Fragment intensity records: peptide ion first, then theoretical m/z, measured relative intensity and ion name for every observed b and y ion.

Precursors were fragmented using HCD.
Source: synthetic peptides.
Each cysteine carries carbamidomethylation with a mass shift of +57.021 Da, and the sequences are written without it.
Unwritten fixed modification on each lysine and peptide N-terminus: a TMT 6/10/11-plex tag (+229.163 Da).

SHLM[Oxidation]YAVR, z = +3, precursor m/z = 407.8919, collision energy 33
mz 175.119 intensity 200 "y(1)",
mz 227.634 intensity 240 "b(2)²⁺",
mz 274.187 intensity 70 "y(2)",
mz 284.176 intensity 160 "b(3)²⁺",
mz 317.202 intensity 230 "b(1)",
mz 345.224 intensity 220 "y(3)",
mz 357.694 intensity 160 "b(4)²⁺",
mz 439.226 intensity 40 "b(5)²⁺",
mz 454.261 intensity 1000 "b(2)",
mz 474.744 intensity 10 "b(6)²⁺",
mz 508.288 intensity 390 "y(4)",
mz 567.345 intensity 70 "b(3)",
mz 655.323 intensity 60 "y(5)"

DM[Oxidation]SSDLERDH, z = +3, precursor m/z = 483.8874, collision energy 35
mz 156.077 intensity 713 "y(1)",
mz 214.106 intensity 85 "y(3)²⁺",
mz 271.104 intensity 149 "y(2)",
mz 278.627 intensity 85 "y(4)²⁺",
mz 335.169 intensity 660 "y(5)²⁺",
mz 345.197 intensity 809 "b(1)",
mz 392.683 intensity 160 "y(6)²⁺",
mz 427.205 intensity 277 "y(3)",
mz 436.199 intensity 170 "y(7)²⁺",
mz 479.715 intensity 53 "y(8)²⁺",
mz 492.233 intensity 681 "b(2)",
mz 556.247 intensity 1000 "y(4)",
mz 579.265 intensity 277 "b(3)",
mz 647.793 intensity 96 "b(9)²⁺",
mz 669.331 intensity 638 "y(5)",
mz 781.324 intensity 362 "b(5)",
mz 784.358 intensity 564 "y(6)",
mz 871.390 intensity 160 "y(7)",
mz 958.422 intensity 74 "y(8)"

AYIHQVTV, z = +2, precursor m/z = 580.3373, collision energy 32
mz 110.071 intensity 100 "imm(H)",
mz 219.134 intensity 50 "y(2)",
mz 301.207 intensity 30 "b(1)",
mz 357.710 intensity 270 "b(4)²⁺",
mz 421.740 intensity 1000 "b(5)²⁺",
mz 464.271 intensity 70 "b(2)",
mz 471.274 intensity 260 "b(6)²⁺",
mz 521.798 intensity 80 "b(7)²⁺",
mz 577.355 intensity 270 "b(3)",
mz 583.320 intensity 20 "y(5)",
mz 714.414 intensity 270 "b(4)",
mz 842.472 intensity 30 "b(5)"

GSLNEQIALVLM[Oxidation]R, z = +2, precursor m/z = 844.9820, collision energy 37
mz 175.119 intensity 750 "y(1)",
mz 287.192 intensity 250 "b(1)",
mz 374.224 intensity 562 "b(2)",
mz 487.308 intensity 312 "b(3)",
mz 601.351 intensity 375 "b(4)",
mz 730.393 intensity 438 "b(5)",
mz 858.452 intensity 1000 "b(6)",
mz 971.536 intensity 438 "b(7)",
mz 1042.573 intensity 688 "b(8)",
mz 1155.657 intensity 438 "b(9)",
mz 1254.725 intensity 312 "b(10)",
mz 1367.810 intensity 125 "b(11)"

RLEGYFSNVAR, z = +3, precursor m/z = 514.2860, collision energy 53
mz 175.119 intensity 1000 "y(1)",
mz 193.639 intensity 290 "b(1)²⁺",
mz 246.156 intensity 220 "y(2)",
mz 250.181 intensity 20 "b(2)²⁺",
mz 314.703 intensity 220 "b(3)²⁺",
mz 343.213 intensity 210 "b(4)²⁺",
mz 345.224 intensity 90 "y(3)",
mz 386.271 intensity 130 "b(1)",
mz 424.745 intensity 200 "b(5)²⁺",
mz 459.267 intensity 120 "y(4)",
mz 498.279 intensity 100 "b(6)²⁺",
mz 499.355 intensity 30 "b(2)",
mz 541.795 intensity 30 "b(7)²⁺",
mz 546.299 intensity 280 "y(5)",
mz 598.817 intensity 20 "b(8)²⁺",
mz 628.398 intensity 70 "b(3)",
mz 685.419 intensity 100 "b(4)",
mz 693.368 intensity 90 "y(6)",
mz 848.483 intensity 80 "b(5)",
mz 913.453 intensity 30 "y(8)",
mz 995.551 intensity 10 "b(6)",
mz 1042.495 intensity 10 "y(9)",
mz 1155.579 intensity 10 "y(10)"

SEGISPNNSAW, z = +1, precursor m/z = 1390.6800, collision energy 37
mz 205.097 intensity 20 "y(1)",
mz 276.134 intensity 20 "y(2)",
mz 317.202 intensity 190 "b(1)",
mz 446.245 intensity 380 "b(2)",
mz 503.266 intensity 1000 "b(3)",
mz 616.350 intensity 690 "b(4)",
mz 688.305 intensity 40 "y(6)",
mz 703.382 intensity 610 "b(5)",
mz 775.337 intensity 10 "y(7)",
mz 800.435 intensity 20 "b(6)",
mz 914.478 intensity 130 "b(7)",
mz 1028.521 intensity 150 "b(8)",
mz 1115.553 intensity 70 "b(9)",
mz 1186.590 intensity 20 "b(10)"

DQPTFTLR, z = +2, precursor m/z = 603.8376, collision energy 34
mz 175.119 intensity 1000 "y(1)",
mz 288.203 intensity 90 "y(2)",
mz 345.197 intensity 920 "b(1)",
mz 389.251 intensity 60 "y(3)",
mz 473.256 intensity 580 "b(2)",
mz 536.319 intensity 40 "y(4)",
mz 570.308 intensity 40 "b(3)",
mz 637.367 intensity 50 "y(5)",
mz 671.356 intensity 300 "b(4)",
mz 734.420 intensity 430 "y(6)",
mz 818.425 intensity 300 "b(5)",
mz 862.478 intensity 690 "y(7)",
mz 919.472 intensity 350 "b(6)",
mz 1032.556 intensity 170 "b(7)"

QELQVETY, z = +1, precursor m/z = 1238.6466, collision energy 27
mz 358.229 intensity 140 "b(1)",
mz 487.271 intensity 340 "b(2)",
mz 600.355 intensity 440 "b(3)",
mz 728.414 intensity 1000 "b(4)",
mz 827.482 intensity 920 "b(5)",
mz 956.525 intensity 930 "b(6)",
mz 1057.573 intensity 560 "b(7)"

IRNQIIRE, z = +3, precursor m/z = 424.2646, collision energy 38
mz 148.060 intensity 130 "y(1)",
mz 250.181 intensity 350 "b(2)²⁺",
mz 304.162 intensity 330 "y(2)",
mz 307.203 intensity 200 "b(3)²⁺",
mz 343.254 intensity 460 "b(1)",
mz 371.232 intensity 810 "b(4)²⁺",
mz 417.246 intensity 1000 "y(3)",
mz 427.774 intensity 640 "b(5)²⁺",
mz 484.316 intensity 430 "b(6)²⁺",
mz 499.355 intensity 100 "b(2)",
mz 530.330 intensity 430 "y(4)",
mz 613.398 intensity 200 "b(3)",
mz 658.388 intensity 180 "y(5)",
mz 741.457 intensity 70 "b(4)",
mz 772.431 intensity 220 "y(6)",
mz 854.541 intensity 80 "b(5)"

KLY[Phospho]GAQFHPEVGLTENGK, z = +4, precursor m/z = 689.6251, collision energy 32
mz 294.218 intensity 70 "b(1)²⁺",
mz 350.760 intensity 30 "b(2)²⁺",
mz 376.276 intensity 230 "y(1)",
mz 389.219 intensity 30 "y(5)²⁺",
mz 433.297 intensity 410 "y(2)",
mz 472.275 intensity 40 "b(3)²⁺",
mz 495.267 intensity 260 "b(8)³⁺",
mz 523.806 intensity 60 "y(8)²⁺",
mz 527.618 intensity 60 "b(9)³⁺",
mz 536.304 intensity 40 "b(5)²⁺",
mz 547.340 intensity 650 "y(3)",
mz 570.632 intensity 950 "b(10)³⁺",
mz 600.333 intensity 340 "b(6)²⁺",
mz 603.655 intensity 660 "b(11)³⁺",
mz 622.662 intensity 1000 "b(12)³⁺",
mz 636.854 intensity 620 "y(10)²⁺",
mz 660.357 intensity 590 "b(13)³⁺",
mz 673.867 intensity 690 "b(7)²⁺",
mz 676.383 intensity 480 "y(4)",
mz 694.039 intensity 190 "b(14)³⁺",
mz 737.053 intensity 260 "b(15)³⁺",
mz 742.397 intensity 860 "b(8)²⁺",
mz 775.068 intensity 100 "b(16)³⁺",
mz 777.430 intensity 670 "y(5)",
mz 855.444 intensity 80 "b(10)²⁺",
mz 890.514 intensity 140 "y(6)",
mz 947.536 intensity 440 "y(7)",
mz 990.031 intensity 90 "b(13)²⁺",
mz 1046.604 intensity 180 "y(8)",
mz 1085.033 intensity 50 "y(17)²⁺",
mz 1272.700 intensity 110 "y(10)",
mz 1346.727 intensity 40 "b(7)"